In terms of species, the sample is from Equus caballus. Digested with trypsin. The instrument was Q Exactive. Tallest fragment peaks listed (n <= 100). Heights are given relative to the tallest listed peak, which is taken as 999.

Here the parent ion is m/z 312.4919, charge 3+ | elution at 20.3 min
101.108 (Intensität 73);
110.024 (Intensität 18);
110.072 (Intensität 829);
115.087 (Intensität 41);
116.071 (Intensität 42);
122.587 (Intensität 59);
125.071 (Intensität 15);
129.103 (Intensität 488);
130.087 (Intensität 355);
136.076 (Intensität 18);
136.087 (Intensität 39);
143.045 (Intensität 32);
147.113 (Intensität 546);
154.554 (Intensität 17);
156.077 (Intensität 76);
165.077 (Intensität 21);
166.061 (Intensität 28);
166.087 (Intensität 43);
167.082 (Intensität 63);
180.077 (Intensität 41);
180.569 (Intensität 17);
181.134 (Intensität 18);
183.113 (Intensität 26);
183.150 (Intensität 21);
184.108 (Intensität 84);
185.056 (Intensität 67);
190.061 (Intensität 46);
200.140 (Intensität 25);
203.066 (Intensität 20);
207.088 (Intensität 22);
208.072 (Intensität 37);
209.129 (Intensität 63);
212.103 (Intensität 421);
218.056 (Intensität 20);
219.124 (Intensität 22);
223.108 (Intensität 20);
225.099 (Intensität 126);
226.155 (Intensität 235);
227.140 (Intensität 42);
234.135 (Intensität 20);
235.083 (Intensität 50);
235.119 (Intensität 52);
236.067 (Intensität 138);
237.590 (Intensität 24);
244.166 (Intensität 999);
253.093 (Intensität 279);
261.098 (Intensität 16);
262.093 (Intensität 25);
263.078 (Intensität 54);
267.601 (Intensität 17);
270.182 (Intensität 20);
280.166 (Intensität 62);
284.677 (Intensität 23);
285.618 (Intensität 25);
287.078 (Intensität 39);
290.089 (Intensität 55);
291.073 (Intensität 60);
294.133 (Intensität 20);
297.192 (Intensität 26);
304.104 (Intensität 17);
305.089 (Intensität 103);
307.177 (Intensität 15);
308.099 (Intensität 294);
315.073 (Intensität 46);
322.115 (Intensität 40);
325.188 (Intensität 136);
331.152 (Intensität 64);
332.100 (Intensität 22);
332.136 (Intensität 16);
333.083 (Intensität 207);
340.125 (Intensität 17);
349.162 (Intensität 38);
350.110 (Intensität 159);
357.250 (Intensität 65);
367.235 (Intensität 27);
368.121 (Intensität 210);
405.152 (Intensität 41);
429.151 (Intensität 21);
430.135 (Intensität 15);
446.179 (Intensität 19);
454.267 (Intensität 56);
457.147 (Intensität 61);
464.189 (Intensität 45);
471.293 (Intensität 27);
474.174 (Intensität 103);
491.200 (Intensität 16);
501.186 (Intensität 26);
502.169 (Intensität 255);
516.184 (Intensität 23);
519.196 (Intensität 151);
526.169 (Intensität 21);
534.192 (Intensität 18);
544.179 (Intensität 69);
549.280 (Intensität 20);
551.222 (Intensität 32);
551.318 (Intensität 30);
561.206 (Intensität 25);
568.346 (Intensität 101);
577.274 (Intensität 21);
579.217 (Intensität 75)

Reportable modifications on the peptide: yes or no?
The answer is no.

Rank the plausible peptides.
1) DDHPNLPK 0.95

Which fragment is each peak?
147.113 (y1) | 244.166 (y2) | 122.587 (y2++) | 357.250 (y3) | 471.293 (y4) | 568.346 (y5) | 284.677 (y5++) | 368.121 (b3) | 579.217 (b5) | 129.103 (y1-H2O) | 130.087 (y1-NH3) | 226.155 (y2-H2O) | 227.140 (y2-NH3) | 454.267 (y4-NH3) | 551.318 (y5-NH3) | 350.110 (b3-H2O) | 561.206 (b5-H2O) | 203.066 (a2) | 340.125 (a3) | 551.222 (a5) | 184.108 (PN-CO internal) | 212.103 (PN internal) | 225.099 (DH-CO internal) | 235.119 (HP internal) | 253.093 (DH internal) | 325.188 (PNL internal) | 349.162 (HPN internal) | 464.189 (DHPN internal) | 101.108 (imm(K)) | 110.072 (imm(H))

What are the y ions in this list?
y1, y2, y3, y4 and y5.

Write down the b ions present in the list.
b3 and b5.

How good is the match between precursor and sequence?
Error +3.2 ppm vs. calculated m/z 312.4909.

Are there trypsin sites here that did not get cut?
It has none.